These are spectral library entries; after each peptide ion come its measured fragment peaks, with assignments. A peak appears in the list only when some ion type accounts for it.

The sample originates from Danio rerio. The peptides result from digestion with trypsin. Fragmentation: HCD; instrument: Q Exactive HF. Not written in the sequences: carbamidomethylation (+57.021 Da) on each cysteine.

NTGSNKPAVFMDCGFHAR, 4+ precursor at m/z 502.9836
ion 110.072: 16 H immonium
ion 120.081: 100 F immonium
ion 131.082: 9 TG-CO internal
ion 133.044: 9 C(cam) immonium
ion 141.102: 9 PA-CO internal
ion 159.078: 9 TG internal
ion 169.098: 28 PA internal
ion 175.120: 19 y1
ion 188.104: 42 a2
ion 192.112: 7 y3(2+)
ion 216.099: 29 b2
ion 246.156: 21 y2
ion 247.074: 8 MD internal
ion 268.165: 21 PAV internal
ion 365.661: 8 y6-NH3(2+)
ion 374.172: 28 y6(2+)
ion 383.216: 35 y3
ion 394.144: 11 FMD internal
ion 431.685: 25 y7(2+)
ion 497.206: 32 y8(2+)
ion 530.285: 14 y4
ion 570.739: 35 y9(2+)
ion 587.306: 39 y5
ion 620.278: 9 y10(2+)
ion 655.795: 7 y11(2+)
ion 704.321: 18 y12(2+)
ion 747.339: 56 y6
ion 862.366: 59 y7
ion 993.408: 45 y8
ion 1140.476: 26 y9
Chance of being right: 99%

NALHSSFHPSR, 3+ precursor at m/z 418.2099
ion 110.072: 100 H immonium
ion 120.081: 14 F immonium
ion 158.093: 35 a2
ion 175.119: 27 y1
ion 180.106: 10 y3(2+)
ion 185.093: 6 PS internal
ion 186.088: 20 b2
ion 223.156: 4 LH-CO internal
ion 225.099: 11 HS internal
ion 248.635: 8 y4(2+)
ion 251.151: 14 LH internal
ion 262.152: 5 y2
ion 299.172: 7 b3
ion 318.824: 13 y8(3+)
ion 338.184: 4 LHS internal
ion 341.193: 5 y3-H2O
ion 342.180: 5 y3-NH3
ion 359.204: 78 y3
ion 459.201: 7 HSSF internal
ion 468.726: 18 y8-H2O(2+)
ion 477.731: 30 y8(2+)
ion 496.263: 10 y4
ion 534.273: 5 y9(2+)
ion 592.289: 5 b6-H2O
ion 643.333: 7 y5
ion 730.365: 19 y6
ion 739.361: 6 b7-H2O
ion 799.387: 5 y7-H2O
ion 817.397: 36 y7
Chance of being right: 99%